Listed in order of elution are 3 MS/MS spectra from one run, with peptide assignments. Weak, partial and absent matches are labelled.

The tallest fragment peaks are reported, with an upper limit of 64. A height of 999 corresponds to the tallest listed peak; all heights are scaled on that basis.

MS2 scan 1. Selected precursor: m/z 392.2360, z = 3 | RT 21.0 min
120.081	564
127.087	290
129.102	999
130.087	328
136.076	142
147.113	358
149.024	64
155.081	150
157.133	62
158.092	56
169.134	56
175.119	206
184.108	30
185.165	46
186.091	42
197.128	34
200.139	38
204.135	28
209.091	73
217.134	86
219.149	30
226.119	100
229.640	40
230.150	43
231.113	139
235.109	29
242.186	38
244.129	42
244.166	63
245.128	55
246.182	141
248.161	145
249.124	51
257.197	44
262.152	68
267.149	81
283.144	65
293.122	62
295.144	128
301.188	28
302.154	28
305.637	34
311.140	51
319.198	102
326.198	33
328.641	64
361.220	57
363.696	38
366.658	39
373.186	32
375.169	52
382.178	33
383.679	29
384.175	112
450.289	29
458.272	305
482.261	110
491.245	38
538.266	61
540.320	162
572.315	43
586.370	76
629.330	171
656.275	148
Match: EFALKKPVSR, medium
Labelled peaks: 120.081 F immonium | 458.272 y4 | 175.119 y1 | 586.370 y5 | 262.152 y2 | 361.220 y3 | 158.092 y1-NH3 | 249.124 a2 | 229.640 y4 2+

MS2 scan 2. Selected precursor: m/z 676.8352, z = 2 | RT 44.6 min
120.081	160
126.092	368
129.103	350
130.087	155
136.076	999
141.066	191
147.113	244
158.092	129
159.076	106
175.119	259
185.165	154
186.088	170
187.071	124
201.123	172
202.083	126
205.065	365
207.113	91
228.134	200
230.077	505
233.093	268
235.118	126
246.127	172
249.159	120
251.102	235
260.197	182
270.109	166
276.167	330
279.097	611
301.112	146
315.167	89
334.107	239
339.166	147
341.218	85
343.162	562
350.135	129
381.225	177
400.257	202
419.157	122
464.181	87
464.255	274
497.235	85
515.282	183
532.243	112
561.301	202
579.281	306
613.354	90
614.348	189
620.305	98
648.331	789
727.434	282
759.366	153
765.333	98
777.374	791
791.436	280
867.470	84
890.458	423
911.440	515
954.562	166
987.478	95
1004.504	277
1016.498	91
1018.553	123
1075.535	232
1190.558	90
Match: NDIVPGHMNLDK, medium
Labelled peaks: 343.162 b3 | 911.440 y8 | 230.077 b2 | 129.103 y1-H2O | 579.281 b6-NH3 | 147.113 y1 | 130.087 y1-NH3 | 202.083 a2 | 620.305 y5 | 315.167 a3

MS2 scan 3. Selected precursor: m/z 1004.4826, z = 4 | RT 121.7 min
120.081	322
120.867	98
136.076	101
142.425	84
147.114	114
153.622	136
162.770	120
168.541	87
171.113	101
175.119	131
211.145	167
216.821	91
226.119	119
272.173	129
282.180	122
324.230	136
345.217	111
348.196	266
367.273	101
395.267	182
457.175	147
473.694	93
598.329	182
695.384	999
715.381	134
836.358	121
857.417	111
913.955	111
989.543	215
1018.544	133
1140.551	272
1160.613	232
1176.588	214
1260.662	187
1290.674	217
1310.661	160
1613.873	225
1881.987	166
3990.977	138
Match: unassigned

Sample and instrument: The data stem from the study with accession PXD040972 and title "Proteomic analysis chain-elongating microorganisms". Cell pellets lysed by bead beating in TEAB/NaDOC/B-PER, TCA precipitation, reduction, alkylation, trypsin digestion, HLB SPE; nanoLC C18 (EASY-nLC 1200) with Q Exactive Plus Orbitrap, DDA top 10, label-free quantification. Conditions of this sample: organism: Clostridium kluyveri-dominated enrichment culture; material: cell pellet; medium: mineral medium. Protease: trypsin. These are HCD spectra.